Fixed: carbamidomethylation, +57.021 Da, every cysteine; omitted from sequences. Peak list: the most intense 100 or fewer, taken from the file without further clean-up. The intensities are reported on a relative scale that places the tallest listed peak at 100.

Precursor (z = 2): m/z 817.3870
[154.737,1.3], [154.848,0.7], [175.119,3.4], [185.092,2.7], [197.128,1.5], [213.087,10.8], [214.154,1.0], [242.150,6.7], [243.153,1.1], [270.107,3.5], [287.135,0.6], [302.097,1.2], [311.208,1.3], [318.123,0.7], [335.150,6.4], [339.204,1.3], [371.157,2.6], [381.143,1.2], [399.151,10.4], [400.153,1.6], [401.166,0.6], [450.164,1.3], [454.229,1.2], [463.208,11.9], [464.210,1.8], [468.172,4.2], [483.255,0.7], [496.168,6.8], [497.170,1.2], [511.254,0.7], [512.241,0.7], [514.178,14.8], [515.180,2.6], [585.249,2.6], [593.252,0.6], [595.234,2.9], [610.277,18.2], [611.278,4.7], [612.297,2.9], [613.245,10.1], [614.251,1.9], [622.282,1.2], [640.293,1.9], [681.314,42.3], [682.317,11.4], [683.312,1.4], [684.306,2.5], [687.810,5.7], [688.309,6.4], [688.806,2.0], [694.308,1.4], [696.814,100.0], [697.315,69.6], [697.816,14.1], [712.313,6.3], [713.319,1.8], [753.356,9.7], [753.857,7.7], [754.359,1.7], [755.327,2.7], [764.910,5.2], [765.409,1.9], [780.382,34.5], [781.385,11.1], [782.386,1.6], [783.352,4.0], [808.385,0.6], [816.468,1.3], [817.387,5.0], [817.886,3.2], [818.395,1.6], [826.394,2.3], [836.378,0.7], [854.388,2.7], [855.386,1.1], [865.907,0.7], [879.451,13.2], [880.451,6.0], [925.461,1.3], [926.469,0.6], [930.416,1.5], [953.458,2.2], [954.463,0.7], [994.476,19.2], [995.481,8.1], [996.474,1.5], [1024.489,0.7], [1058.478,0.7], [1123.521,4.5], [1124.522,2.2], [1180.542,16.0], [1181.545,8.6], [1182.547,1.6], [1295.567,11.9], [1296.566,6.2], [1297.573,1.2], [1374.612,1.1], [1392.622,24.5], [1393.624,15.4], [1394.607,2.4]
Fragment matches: y1 175.119, y2 335.150, y3 463.208, y4 610.277, y5 681.314, y6 780.382, y7 879.451, y8 994.476, y9 1123.521, y10 1180.542, y11 1295.567, y12 1392.622, y12 2+ 696.814, y13 2+ 753.356, b3 242.150, b4 339.204, b5 454.229, b6 511.254, b7 640.293, b8 755.327, b9 854.388, b10 953.458, b11 1024.489, y2-NH3 318.123, y4-NH3 593.252, y12-H2O 1374.612, y12-H2O 2+ 687.810, b7-H2O 622.282, b9-H2O 836.378, a3 214.154, a4 311.208, a6 483.255, a7 612.297, a9 826.394, a10 925.461, precursor-H2O 2+ 808.385, precursor 2+ 817.387, int PD-CO 185.092, int PD 213.087, int PDG 270.107, int DGE 302.097, int PDGE 399.151, int GEDV 401.166, int PDGED 514.178, int PDGEDV 613.245, b3 13C 243.153, int PDGE 13C 400.153, y3 13C 464.210, int PDGED 13C 515.180, y4 13C 611.278, int PDGEDV 13C 614.251, y5 13C 682.317, y12-H2O 2+ 13C 688.309, y12-H2O 2+ 13C2 688.806, y12 2+ 13C 697.315, y12 2+ 13C2 697.816, y13 2+ 13C 753.857, y13 2+ 13C2 754.359, y6 13C 781.385, y6 13C2 782.386, precursor 2+ 13C 817.886, precursor 2+ 13C2 818.395, b9 13C 855.386, y7 13C 880.451, a10 13C 926.469, b10 13C 954.463, y8 13C 995.481, y9 13C 1124.522, y10 13C 1181.545, y10 13C2 1182.547, y11 13C 1296.566, y11 13C2 1297.573, y12 13C 1393.624
Match: AGLPDGEDVVAFQCR [very high]
Modifications: only the fixed ones
Error: +1.7 ppm
Bonds covered: 13 of 14
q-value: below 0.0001

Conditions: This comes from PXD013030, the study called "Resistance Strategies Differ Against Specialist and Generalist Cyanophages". Sample details: organism: Synechococcus; treatment: cyanophage infection. Protein cleavage by trypsin. Fragmentation: HCD; instrument: Q Exactive.